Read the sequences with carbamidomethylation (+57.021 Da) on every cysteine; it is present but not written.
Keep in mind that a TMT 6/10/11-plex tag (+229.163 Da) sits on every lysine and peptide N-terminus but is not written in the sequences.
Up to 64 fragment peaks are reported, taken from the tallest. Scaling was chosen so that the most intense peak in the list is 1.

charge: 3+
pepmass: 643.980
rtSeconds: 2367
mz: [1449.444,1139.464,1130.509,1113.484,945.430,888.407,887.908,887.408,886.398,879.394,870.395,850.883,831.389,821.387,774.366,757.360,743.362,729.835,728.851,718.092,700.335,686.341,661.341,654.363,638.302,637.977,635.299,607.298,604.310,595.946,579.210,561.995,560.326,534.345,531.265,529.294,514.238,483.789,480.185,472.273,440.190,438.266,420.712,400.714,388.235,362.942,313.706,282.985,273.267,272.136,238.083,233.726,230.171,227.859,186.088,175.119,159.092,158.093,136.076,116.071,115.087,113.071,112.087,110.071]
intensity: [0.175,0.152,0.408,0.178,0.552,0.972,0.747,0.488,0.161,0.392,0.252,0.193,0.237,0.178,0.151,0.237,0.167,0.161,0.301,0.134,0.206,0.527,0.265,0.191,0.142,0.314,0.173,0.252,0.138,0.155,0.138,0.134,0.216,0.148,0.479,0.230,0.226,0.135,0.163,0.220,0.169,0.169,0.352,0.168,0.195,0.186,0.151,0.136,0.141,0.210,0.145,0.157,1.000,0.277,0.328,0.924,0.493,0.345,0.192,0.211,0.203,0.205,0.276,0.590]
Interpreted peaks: 112.087: Imm-R-NH3; 158.093: y1-NH3+; 159.092: Imm-W; 175.119: y1+; 186.088: internal GQ; 230.171: whole tag; 272.136: y2-NH3+; 400.714: b6++; 420.712: b7-NH3++; 472.273: b3+; 514.238: y5-NH3+; 529.294: b4+; 531.265: y5+; 607.298: b12++; 635.299: y13-NH3++; 637.977: precursor-H2O+++; 638.302: precursor-NH3+++; 700.335: b13++; 728.851: b14++; 729.835: y15++; 757.360: b15++; 774.366: y7+; 821.387: b16++; 831.389: y8+; 888.407: y9+; 945.430: y10+; 1113.484: y12-NH3+; 1130.509: y12+
Best match: GGQGDRGQGGGGWGGQNR
Chance of being right: 99%
Modifications: only the fixed ones
Calculated mass: 1928.9153 Da
Matched intensity: 54%
Cleavages seen: 13 of 17
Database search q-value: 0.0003
Protein: Heterogeneous nuclear ribonucleoprotein 87F (Hrb87F, P48810)
Location: 214-231

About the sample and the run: The analysed material came from Drosophila melanogaster. Recorded for this sample: extract: iPOND streptavidin pull-down of EdU-labelled nascent chromatin; multiplexed conditions: EdU pulse and thymidine chase replicates. Digestion of the proteins employed trypsin. Fragmentation | HCD.